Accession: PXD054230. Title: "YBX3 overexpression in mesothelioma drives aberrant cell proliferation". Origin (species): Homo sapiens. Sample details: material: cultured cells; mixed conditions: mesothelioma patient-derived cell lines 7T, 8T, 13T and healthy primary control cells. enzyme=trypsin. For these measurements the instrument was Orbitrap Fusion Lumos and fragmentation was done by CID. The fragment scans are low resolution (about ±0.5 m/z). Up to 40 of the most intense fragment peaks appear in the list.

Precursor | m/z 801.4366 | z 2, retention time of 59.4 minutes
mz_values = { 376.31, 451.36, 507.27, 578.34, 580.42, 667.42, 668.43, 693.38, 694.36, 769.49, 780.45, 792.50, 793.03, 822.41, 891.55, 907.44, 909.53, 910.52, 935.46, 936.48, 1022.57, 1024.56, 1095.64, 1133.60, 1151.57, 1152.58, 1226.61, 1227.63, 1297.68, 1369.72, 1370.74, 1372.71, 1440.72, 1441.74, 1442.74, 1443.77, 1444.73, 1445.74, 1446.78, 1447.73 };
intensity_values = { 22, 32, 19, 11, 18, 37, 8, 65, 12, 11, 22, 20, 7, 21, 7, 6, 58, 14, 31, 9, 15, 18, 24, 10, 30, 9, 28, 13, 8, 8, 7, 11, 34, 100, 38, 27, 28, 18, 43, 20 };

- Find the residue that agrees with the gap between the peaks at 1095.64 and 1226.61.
  The peaks are 130.97 apart, matching methionine (M) with residue mass 131.04.

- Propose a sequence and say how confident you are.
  {"[+304.2071]-AMADELSEK[+304.2071]": 0.99}

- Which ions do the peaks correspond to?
  376.31 -> b1, 451.36 -> y1, 507.27 -> b2, 578.34 -> b3, 580.42 -> y2, 667.42 -> y3, 668.43 -> y3 isotope, 693.38 -> b4, 694.36 -> b4 isotope, 780.45 -> y4, 792.50 -> parent-H2O^2+, 822.41 -> b5, 891.55 -> y5-H2O, 907.44 -> a6, 909.53 -> y5, 910.52 -> y5 isotope, 935.46 -> b6, 936.48 -> b6 isotope, 1022.57 -> b7, 1024.56 -> y6, 1095.64 -> y7, 1133.60 -> b8-H2O, 1151.57 -> b8, 1152.58 -> b8 isotope, 1226.61 -> y8, 1227.63 -> y8 isotope